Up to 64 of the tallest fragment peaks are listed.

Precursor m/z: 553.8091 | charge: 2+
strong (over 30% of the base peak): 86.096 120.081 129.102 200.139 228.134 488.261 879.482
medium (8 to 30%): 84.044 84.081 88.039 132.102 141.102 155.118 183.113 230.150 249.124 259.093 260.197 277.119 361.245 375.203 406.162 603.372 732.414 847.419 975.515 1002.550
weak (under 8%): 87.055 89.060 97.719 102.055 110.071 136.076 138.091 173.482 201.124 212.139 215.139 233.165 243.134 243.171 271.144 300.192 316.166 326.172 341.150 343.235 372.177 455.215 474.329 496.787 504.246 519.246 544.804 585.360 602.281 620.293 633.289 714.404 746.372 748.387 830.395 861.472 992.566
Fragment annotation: 132.102 -> y1 | 260.197 -> y2 | 361.245 -> y3 | 474.329 -> y4 | 603.372 -> y5 | 732.414 -> y6 | 879.482 -> y7 | 992.566 -> y8 | 496.787 -> y8^2+ | 228.134 -> b2 | 375.203 -> b3 | 504.246 -> b4 | 633.289 -> b5 | 746.372 -> b6 | 847.419 -> b7 | 975.515 -> b8 | 488.261 -> b8^2+ | 243.171 -> y2-17 | 343.235 -> y3-18 | 585.360 -> y5-18 | 714.404 -> y6-18 | 861.472 -> y7-18 | 830.395 -> b7-17 | 87.055 -> a1 | 200.139 -> a2 | 544.804 -> parent-18^2+ | 212.139 -> int(TK-18) | 215.139 -> int(LT) | 230.150 -> int(TK) | 243.134 -> int(EL) | 249.124 -> int(FE-28) | 259.093 -> int(EE) | 277.119 -> int(FE) | 372.177 -> int(EEL) | 406.162 -> int(FEE) | 519.246 -> int(LFEE) | 84.044 -> imm(E-18) | 84.081 -> imm(K-17) | 86.096 -> imm(L/I) | 102.055 -> imm(E) | 120.081 -> imm(F)
ID: NLFEELTKL - 99%
Calculated mass: 1105.6019 Da
Backbone bonds with an ion: 8 of 8
Taxon: Homo sapiens
Observed mass: 1105.604 Da

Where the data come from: The biological source of the sample is Homo sapiens. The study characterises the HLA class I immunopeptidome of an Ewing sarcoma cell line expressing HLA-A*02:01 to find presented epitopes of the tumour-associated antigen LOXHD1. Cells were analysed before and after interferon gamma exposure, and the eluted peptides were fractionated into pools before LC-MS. Conditions of this sample: run type: fraction series; strain: SK-N-MC expressing HLA-A*02:01; material: cells; health: Ewing sarcoma; treatment: interferon gamma; dose: 100 IU/mL; time: 24 h; extract: HLA class I peptides (bb7.2 immunoprecipitation); fraction: 9. Sample preparation did not include digestion with a protease. Instrument: Orbitrap Fusion; fragmentation: HCD.